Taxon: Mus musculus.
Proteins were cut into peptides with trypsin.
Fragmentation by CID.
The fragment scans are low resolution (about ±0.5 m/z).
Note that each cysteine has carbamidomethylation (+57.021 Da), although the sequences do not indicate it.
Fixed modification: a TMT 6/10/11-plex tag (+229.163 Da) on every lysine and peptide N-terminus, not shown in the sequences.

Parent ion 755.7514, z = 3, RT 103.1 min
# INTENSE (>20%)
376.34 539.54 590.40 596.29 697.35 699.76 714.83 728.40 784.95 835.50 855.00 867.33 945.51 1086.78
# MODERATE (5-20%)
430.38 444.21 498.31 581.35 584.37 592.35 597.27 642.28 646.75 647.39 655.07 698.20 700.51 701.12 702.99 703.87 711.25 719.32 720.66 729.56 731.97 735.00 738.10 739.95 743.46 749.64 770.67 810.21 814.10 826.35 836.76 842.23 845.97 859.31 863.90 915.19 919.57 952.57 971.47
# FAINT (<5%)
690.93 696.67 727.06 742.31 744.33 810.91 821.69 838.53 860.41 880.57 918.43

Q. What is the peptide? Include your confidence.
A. TLPTLSEDPSGAGITGYK
Confidence in the match: near certain

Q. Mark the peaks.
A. 376.34 [y(1)+ +K] | 539.54 [y(2)+ +Y] | 596.29 [y(3)+ +G] | 697.35 [y(4)+ +T] | 867.33 [y(6)+ +GI] | 590.40 [y(10)++] | 444.21 [b(2)+ +TL] | 642.28 [b(4)+ +PT] | 971.47 [b(7)+ +LSE] | 1086.78 [b(8)+ +D] | 592.35 [b(9)++ +P] | 699.76 [b(12)++ +SGA] | 728.40 [b(13)++ +G] | 784.95 [b(14)++ +I] | 835.50 [b(15)++ +T] | 863.90 [b(16)++ +G] | 945.51 [b(17)++ +Y] | 826.35 [b(15)-H2O++] | 855.00 [b(16)-H2O++] | 597.27 [y(3)+ iso1] | 698.20 [y(4)+ iso1]

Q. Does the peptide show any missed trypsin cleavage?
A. Missed sites: 0.

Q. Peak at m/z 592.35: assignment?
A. The identity of the m/z 592.35 peak is b(9)++: the first 9 residues (TLPTLSEDP), charge 2+.

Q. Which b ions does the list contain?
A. b2, b4, b7, b8, b9, b12, b13, b14, b15, b16 and b17.

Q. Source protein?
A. Transient receptor potential cation channel subfamily V member 2 (Trpv2, Q9WTR1), residues 713 to 730.